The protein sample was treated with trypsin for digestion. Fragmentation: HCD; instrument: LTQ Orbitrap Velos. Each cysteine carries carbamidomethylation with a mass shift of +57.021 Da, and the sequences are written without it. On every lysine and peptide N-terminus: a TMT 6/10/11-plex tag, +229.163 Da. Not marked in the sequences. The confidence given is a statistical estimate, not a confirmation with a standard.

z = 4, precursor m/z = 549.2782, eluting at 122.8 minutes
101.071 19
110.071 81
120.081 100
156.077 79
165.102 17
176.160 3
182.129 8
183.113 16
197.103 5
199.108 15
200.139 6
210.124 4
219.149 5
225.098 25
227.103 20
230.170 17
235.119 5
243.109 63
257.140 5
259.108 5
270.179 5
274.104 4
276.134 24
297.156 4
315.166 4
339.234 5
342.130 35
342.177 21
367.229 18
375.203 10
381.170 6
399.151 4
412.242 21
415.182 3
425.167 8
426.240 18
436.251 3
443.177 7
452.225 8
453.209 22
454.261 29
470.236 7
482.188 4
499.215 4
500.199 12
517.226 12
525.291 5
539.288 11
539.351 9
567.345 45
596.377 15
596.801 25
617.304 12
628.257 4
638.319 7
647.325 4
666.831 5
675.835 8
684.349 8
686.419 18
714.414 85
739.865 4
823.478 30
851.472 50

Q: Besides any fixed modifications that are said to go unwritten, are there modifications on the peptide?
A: No modification to report.

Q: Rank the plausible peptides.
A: HSLFHPEDTGQVFQVSH (high, 99%)

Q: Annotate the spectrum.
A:
  101.07 imm. Q
  110.07 imm. H
  120.08 imm. F
  156.08 y1
  199.11 int. PE-CO
  225.10 y2-H2O
  227.10 int. PE
  230.17 tag ion
  235.12 int. HP
  243.11 y2
  274.10 int. DTG
  276.13 int. FQ
  297.16 int. QVS-H2O
  315.17 int. QVS
  339.23 a1
  342.13 int. PED
  342.18 y3
  367.23 b1
  375.20 int. QVF
  426.24 b5++
  436.25 b2-H2O
  443.18 int. PEDT
  452.23 y4-H2O
  453.21 y4-NH3
  454.26 b2
  470.24 y4
  500.20 int. PEDTG
  539.29 b7++
  539.35 a3
  567.35 b3
  596.80 b8++
  617.30 y5
  628.26 int. PEDTGQ
  638.32 b9-H2O++
  647.33 b9++
  666.83 b10-H2O++
  675.84 b10++
  686.42 a4
  714.41 b4
  739.87 b11++
  823.48 a5
  851.47 b5

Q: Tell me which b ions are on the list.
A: b1, b2, b3, b4, b5, b7, b8, b9, b10 and b11.

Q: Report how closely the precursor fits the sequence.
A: From the calculated m/z, 549.2774, an error of +1.4 ppm follows.

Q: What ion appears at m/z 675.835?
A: Ion: b10++. m/z: 675.835. Corresponds to the first 10 residues (HSLFHPEDTG), charge 2+.